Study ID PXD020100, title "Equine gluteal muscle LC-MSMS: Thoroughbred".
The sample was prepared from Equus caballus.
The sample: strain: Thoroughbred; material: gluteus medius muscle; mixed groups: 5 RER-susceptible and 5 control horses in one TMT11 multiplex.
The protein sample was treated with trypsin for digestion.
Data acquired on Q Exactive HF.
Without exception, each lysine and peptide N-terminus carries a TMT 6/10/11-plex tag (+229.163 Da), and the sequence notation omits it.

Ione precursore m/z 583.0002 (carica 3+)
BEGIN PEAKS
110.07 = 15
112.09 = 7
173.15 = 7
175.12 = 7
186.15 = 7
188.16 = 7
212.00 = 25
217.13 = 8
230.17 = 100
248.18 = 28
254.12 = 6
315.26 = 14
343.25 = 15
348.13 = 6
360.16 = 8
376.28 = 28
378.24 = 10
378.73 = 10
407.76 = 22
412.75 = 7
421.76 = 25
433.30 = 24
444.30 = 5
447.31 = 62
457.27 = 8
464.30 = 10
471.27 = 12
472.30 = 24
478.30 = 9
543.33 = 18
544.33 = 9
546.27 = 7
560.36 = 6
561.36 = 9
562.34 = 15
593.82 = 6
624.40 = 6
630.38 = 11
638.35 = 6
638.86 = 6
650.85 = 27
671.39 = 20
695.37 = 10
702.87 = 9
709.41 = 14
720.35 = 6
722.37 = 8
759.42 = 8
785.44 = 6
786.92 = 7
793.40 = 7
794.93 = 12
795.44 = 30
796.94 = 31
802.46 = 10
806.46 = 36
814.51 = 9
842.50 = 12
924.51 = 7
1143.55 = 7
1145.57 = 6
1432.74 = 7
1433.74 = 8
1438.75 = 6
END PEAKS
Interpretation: IEAQNRPFDAK
Chance of being right: 99%
Molecular formula: C72[13C]8H129N19[15N]2O22
Calculated mass: 1745.9830 Da
Error: -2.4 ppm
Share of listed intensity explained: 49%
Neutral mass: 1745.979 Da
Residues the ladder does not order: none
What each peak is: 112.09 immonium R-NH3, 230.17 cleaved tag, 315.26 a1, 343.25 b1, 360.16 int. PFD, 376.28 y1, 444.30 a2, 447.31 y2, 471.27 b6++, 472.30 b2, 543.33 b3, 544.33 y3-H2O, 562.34 y3, 638.35 y9++, 638.86 y9++ M+1, 650.85 b9++, 671.39 b4, 702.87 y10++, 709.41 y4, 785.44 b5, 806.46 y5, 924.51 b6-NH3